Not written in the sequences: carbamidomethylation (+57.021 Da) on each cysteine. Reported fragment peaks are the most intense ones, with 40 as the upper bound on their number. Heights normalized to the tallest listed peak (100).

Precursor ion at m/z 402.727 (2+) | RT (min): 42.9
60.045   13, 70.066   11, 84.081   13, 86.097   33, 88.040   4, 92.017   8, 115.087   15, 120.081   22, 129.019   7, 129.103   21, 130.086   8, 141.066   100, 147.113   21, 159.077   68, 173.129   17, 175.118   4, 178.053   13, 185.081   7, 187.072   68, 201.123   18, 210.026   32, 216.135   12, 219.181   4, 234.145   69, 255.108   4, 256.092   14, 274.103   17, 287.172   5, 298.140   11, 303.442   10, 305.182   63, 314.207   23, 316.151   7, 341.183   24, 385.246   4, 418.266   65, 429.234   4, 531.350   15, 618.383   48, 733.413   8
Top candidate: ADSLLASK
Confidence: 99%
Other candidates: nothing close
Formula: C34H61N9O13
Share of listed intensity explained: 69%
Protein's organism: Drosophila virilis
Precursor neutral mass: 803.439 Da
Residues whose order the peaks leave open: none
Peaks accounted for:
imm S: 60.045
imm K-NH3: 84.081
imm L/I: 86.097
imm D: 88.040
y1-H2O: 129.103
y1-NH3: 130.086
y1: 147.113
a2: 159.077
b2: 187.072
y4-NH3 2+: 201.123
y2-H2O: 216.135
y2: 234.145
b3-H2O: 256.092
b3: 274.103
y3-H2O: 287.172
int DSL-H2O: 298.140
y3: 305.182
int SLL: 314.207
int DSL: 316.151
int SLLA: 385.246
y4: 418.266
int DSLL: 429.234
y5: 531.350
y6: 618.383
y7: 733.413

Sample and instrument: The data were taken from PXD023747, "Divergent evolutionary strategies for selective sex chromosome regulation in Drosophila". The sample under study is from Drosophila virilis. Recorded for this sample: treatment: FLAG-only control pull-down; extract: anti-FLAG affinity purification, on-bead tryptic digest. The proteins were cleaved with trypsin. Instrument: Q Exactive HF; fragmentation: HCD.